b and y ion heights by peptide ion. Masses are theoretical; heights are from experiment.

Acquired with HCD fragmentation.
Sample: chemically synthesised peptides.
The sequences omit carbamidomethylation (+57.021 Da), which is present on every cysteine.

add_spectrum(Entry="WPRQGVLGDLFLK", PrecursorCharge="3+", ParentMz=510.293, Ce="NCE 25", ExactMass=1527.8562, mz_values=np.array([147.113, 260.197, 284.139, 284.653, 313.164, 346.703, 362.698, 403.245, 407.265, 419.240, 440.240, 447.751, 520.349, 545.319, 561.806, 623.369, 625.320, 635.376, 671.896, 691.883, 692.398, 724.389, 805.482, 837.473, 904.550, 961.572, 1009.521, 1122.605, 1269.674]), intensity_values=np.array([61, 49, 6, 5, 27, 9, 147, 130, 38, 80, 6, 6, 68, 4, 20, 56, 47, 48, 999, 43, 480, 147, 299, 8, 8, 3, 7, 5, 6]), ann=["y1", "y2", "b2", "b4(2+)", "b5(2+)", "y6(2+)", "b6(2+)", "y7(2+)", "y3", "b7(2+)", "b3", "b8(2+)", "y4", "y10(2+)", "b10(2+)", "y11(2+)", "b5", "y5", "y12(2+)", "b12(2+)", "y6", "b6", "y7", "b7", "y8", "y9", "b9", "b10", "b11"])

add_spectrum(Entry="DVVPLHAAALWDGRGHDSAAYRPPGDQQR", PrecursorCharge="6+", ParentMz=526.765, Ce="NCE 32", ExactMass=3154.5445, mz_values=np.array([175.119, 215.103, 303.178, 314.171, 331.187, 399.199, 431.236, 477.249, 546.263, 558.781, 594.299, 604.295, 604.304, 623.302, 629.818, 661.644, 673.334, 700.337, 723.670, 730.847, 761.365, 785.044, 797.390, 808.723, 832.402, 878.089]), intensity_values=np.array([126, 713, 22, 50, 15, 79, 269, 43, 22, 212, 511, 23, 23, 624, 443, 999, 488, 40, 834, 121, 204, 185, 131, 131, 215, 39]), ann=["y1", "b2", "y2", "b3", "b6(2+)", "y7(2+)", "y3", "y8(2+)", "y4", "y9(2+)", "y10(2+)", "y16(3+)", "b17(3+)", "y17(3+)", "y11(2+)", "y18(3+)", "y12(2+)", "y6", "y19(3+)", "y13(2+)", "y20(3+)", "y21(3+)", "y7", "y22(3+)", "y23(3+)", "y24(3+)"])

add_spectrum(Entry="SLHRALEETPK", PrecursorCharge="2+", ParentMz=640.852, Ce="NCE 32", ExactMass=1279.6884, mz_values=np.array([147.113, 201.123, 244.166, 338.182, 345.213, 404.227, 468.749, 474.256, 494.283, 519.272, 540.793, 565.320, 567.799, 603.298, 678.405, 716.383, 787.420, 807.447, 936.490, 943.521, 1037.537, 1080.580]), intensity_values=np.array([137, 13, 999, 35, 149, 49, 115, 79, 41, 107, 74, 17, 30, 33, 79, 12, 32, 194, 283, 29, 474, 28]), ann=["y1", "b2", "y2", "b3", "y3", "b7(2+)", "b8(2+)", "y4", "b4", "b9(2+)", "y9(2+)", "b5", "b10(2+)", "y5", "b6", "y6", "y7", "b7", "b8", "y8", "b9", "y9"])

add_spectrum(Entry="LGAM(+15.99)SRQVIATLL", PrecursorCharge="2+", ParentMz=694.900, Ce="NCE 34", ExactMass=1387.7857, mz_values=np.array([132.102, 171.113, 242.150, 245.186, 316.663, 346.234, 380.692, 389.185, 417.271, 430.226, 486.768, 522.287, 530.355, 572.811, 629.353, 632.318, 760.377, 859.445, 972.530, 1000.615, 1043.567, 1144.614, 1147.650, 1257.698, 1275.709]), intensity_values=np.array([75, 91, 82, 385, 6, 44, 331, 36, 12, 999, 378, 177, 6, 81, 7, 45, 134, 564, 240, 18, 288, 235, 6, 25, 8]), ann=["y1", "b2", "b3", "y2", "b6(2+)", "y3", "b7(2+)", "b4", "y4", "b8(2+)", "b9(2+)", "b10(2+)", "y5", "b11(2+)", "b12(2+)", "b6", "b7", "b8", "b9", "y9", "b10", "b11", "y10", "b12", "y12"])

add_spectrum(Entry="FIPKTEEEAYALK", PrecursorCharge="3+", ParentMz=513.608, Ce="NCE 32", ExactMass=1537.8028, mz_values=np.array([147.113, 247.652, 260.197, 261.160, 283.171, 331.234, 494.297, 565.334, 591.306, 639.832, 694.377, 696.374, 823.420, 952.462, 974.483, 1053.510, 1181.605]), intensity_values=np.array([246, 8, 143, 164, 11, 122, 110, 95, 252, 999, 78, 24, 96, 103, 8, 548, 60]), ann=["y1", "y4(2+)", "y2", "b2", "y5(2+)", "y3", "y4", "y5", "y10(2+)", "y11(2+)", "y6", "y12(2+)", "y7", "y8", "b8", "y9", "y10"])

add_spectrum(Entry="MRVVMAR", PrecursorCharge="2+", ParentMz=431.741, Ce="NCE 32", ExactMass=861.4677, mz_values=np.array([175.119, 243.646, 246.156, 288.149, 309.167, 366.221, 377.197, 387.217, 476.265, 486.286, 575.333, 617.326, 688.363]), intensity_values=np.array([718, 14, 79, 213, 19, 126, 225, 68, 463, 293, 999, 441, 323]), ann=["y1", "b4(2+)", "y2", "b2", "b5(2+)", "y6(2+)", "y3", "b3", "y4", "b4", "y5", "b5", "b6"])

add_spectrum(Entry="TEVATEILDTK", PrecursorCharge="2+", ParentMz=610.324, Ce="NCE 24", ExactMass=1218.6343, mz_values=np.array([147.113, 231.098, 248.160, 330.166, 363.187, 401.203, 410.227, 445.745, 476.271, 495.279, 502.251, 559.801, 589.356, 631.293, 718.398, 744.377, 819.446, 857.461, 890.483, 972.488, 989.551, 1073.536, 1118.594]), intensity_values=np.array([14, 999, 82, 291, 83, 95, 16, 5, 67, 61, 22, 7, 70, 22, 100, 25, 291, 11, 501, 5, 574, 2, 9]), ann=["y1", "b2", "y2", "b3", "y3", "b4", "y7(2+)", "y8(2+)", "y4", "y9(2+)", "b5", "y10(2+)", "y5", "b6", "y6", "b7", "y7", "b8", "y8", "b9", "y9", "b10", "y10"])

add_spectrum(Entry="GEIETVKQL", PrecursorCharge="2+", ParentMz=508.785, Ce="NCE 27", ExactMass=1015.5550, mz_values=np.array([132.102, 187.071, 260.160, 300.155, 359.211, 379.208, 388.255, 415.753, 429.198, 443.237, 487.324, 530.246, 588.372, 629.314, 717.414, 757.409, 830.498, 885.468]), intensity_values=np.array([228, 783, 205, 321, 17, 16, 550, 241, 141, 68, 210, 67, 930, 117, 999, 43, 412, 258]), ann=["y1", "b2", "y2", "b3", "y6(2+)", "b7(2+)", "y3", "y7(2+)", "b4", "b8(2+)", "y4", "b5", "y5", "b6", "y6", "b7", "y7", "b8"])

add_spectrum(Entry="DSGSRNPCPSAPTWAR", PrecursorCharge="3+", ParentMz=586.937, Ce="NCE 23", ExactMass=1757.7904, mz_values=np.array([203.066, 309.136, 315.672, 347.120, 351.190, 357.662, 432.235, 437.677, 443.233, 486.204, 503.221, 529.720, 533.283, 565.238, 571.774, 617.264, 630.336, 701.373, 706.846, 750.362, 778.873, 788.405, 822.389, 874.347, 885.458, 1045.488, 1058.432, 1129.469]), intensity_values=np.array([109, 20, 160, 9, 37, 129, 11, 328, 424, 36, 18, 78, 19, 136, 85, 169, 499, 112, 16, 40, 290, 90, 10, 271, 999, 13, 10, 63]), ann=["b2", "b6(2+)", "y5(2+)", "b4", "y6(2+)", "b7(2+)", "y3", "b8(2+)", "y8(2+)", "b9(2+)", "b5", "b10(2+)", "y4", "b11(2+)", "y10(2+)", "b6", "y5", "y6", "y12(2+)", "y13(2+)", "y14(2+)", "y7", "y15(2+)", "b8", "y8", "y9", "b10", "b11"])

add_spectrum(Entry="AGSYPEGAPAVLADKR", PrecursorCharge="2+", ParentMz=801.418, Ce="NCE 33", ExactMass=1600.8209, mz_values=np.array([129.066, 175.119, 216.098, 303.214, 379.161, 418.241, 435.264, 470.782, 476.214, 489.278, 499.293, 563.814, 602.362, 605.257, 612.341, 662.278, 693.872, 701.430, 733.315, 737.388, 765.899, 772.468, 869.520, 901.405, 940.557, 997.579, 1000.473, 1113.557, 1126.621, 1223.674, 1386.738]), intensity_values=np.array([22, 95, 187, 541, 37, 30, 59, 6, 14, 50, 44, 24, 116, 17, 728, 17, 84, 47, 46, 15, 9, 29, 999, 6, 106, 342, 7, 6, 169, 851, 12]), ann=["b2", "y1", "b3", "y2", "b4", "y3", "y8(2+)", "y9(2+)", "b5", "y4", "y10(2+)", "y11(2+)", "y5", "b6", "y12(2+)", "b7", "y13(2+)", "y6", "b8", "y14(2+)", "y15(2+)", "y7", "y8", "b10", "y9", "y10", "b11", "b12", "y11", "y12", "y13"])

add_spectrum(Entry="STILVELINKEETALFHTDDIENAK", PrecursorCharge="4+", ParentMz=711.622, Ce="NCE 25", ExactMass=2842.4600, mz_values=np.array([147.113, 189.087, 218.150, 302.171, 332.193, 415.255, 492.244, 514.324, 521.744, 556.340, 574.320, 595.278, 620.861, 620.971, 643.366, 651.820, 658.985, 685.382, 687.338, 696.680, 734.374, 737.862, 756.450, 777.389, 802.384, 810.411, 848.106, 866.905, 869.534, 885.801, 901.501, 905.421, 919.483, 930.952, 987.974, 1042.480, 1044.516, 1101.058, 1165.579, 1189.548]), intensity_values=np.array([15, 224, 10, 187, 16, 125, 17, 52, 47, 18, 17, 48, 14, 21, 24, 56, 51, 12, 62, 71, 113, 177, 20, 376, 111, 994, 999, 61, 10, 760, 14, 53, 32, 10, 22, 28, 18, 10, 22, 17]), ann=["y1", "b2", "y2", "b3", "y3", "b4", "y13(3+)", "b5", "y9(2+)", "b10(2+)", "y5", "y10(2+)", "b11(2+)", "y16(3+)", "b6", "y11(2+)", "y17(3+)", "b12(2+)", "y12(2+)", "y18(3+)", "y19(3+)", "y13(2+)", "b7", "y20(3+)", "y14(2+)", "y21(3+)", "y22(3+)", "y15(2+)", "b8", "y23(3+)", "b16(2+)", "y8", "y24(3+)", "y16(2+)", "y17(2+)", "y9", "y18(2+)", "y19(2+)", "y20(2+)", "y10"])